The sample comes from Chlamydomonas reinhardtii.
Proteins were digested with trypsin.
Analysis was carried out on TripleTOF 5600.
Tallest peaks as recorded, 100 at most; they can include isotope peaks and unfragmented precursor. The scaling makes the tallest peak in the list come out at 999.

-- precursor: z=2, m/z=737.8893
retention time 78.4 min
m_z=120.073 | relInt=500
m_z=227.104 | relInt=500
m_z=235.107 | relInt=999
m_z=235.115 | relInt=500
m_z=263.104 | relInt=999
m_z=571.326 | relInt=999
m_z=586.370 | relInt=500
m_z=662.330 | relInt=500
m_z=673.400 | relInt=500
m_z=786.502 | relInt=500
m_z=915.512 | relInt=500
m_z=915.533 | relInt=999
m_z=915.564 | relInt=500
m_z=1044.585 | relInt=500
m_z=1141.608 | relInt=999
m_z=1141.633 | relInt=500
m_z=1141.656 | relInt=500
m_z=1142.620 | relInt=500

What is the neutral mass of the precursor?
M = (m/z − 1.00728) × 2 = 1473.764 Da.

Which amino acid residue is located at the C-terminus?
Arginine, symbol R.

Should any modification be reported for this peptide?
No, none to report.

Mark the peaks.
586.370,y5
673.400,y6 +S
915.533,y8 +EI
1044.585,y9 +E
1141.633,y10 +P
571.326,y10++
263.104,b2 +DF
235.107,a2
227.104,internal PE

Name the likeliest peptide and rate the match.
DFAPEEISAQVLR
Confidence: 99%